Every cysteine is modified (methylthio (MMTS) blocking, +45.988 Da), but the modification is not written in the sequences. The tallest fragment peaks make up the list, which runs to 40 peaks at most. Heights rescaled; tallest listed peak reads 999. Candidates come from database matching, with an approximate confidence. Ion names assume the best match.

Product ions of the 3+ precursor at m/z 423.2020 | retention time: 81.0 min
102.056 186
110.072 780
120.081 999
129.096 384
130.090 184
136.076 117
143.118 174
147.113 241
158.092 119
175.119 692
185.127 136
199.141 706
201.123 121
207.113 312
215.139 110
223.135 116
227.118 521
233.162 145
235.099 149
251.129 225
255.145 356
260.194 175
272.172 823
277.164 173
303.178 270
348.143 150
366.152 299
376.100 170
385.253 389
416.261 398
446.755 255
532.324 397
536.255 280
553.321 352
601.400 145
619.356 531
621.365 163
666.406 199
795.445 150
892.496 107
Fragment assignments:
175.119: y1
303.178: y3
416.261: y4
553.321: y5
277.164: y5^2
666.406: y6
795.445: y7
892.496: y8
446.755: y8^2
376.100: b3
158.092: y1-NH3
102.056: Imm-E
110.072: Imm-H
Candidate: PECPELHLAGR
Assignment confidence: firm, 99%
Runners-up: nothing close
Elemental formula: C53H86N16O16S2; Explained intensity: 32%; Cleavages seen: 7 of 10; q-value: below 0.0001; Neutral mass: 1266.584 Da

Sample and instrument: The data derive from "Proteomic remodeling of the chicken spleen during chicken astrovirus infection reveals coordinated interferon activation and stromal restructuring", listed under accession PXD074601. organism=Gallus gallus. The sample: strain: specific-pathogen-free White Leghorn; material: spleen; time: 4 days post-infection. Protease used: trypsin. Spectra from Q Exactive.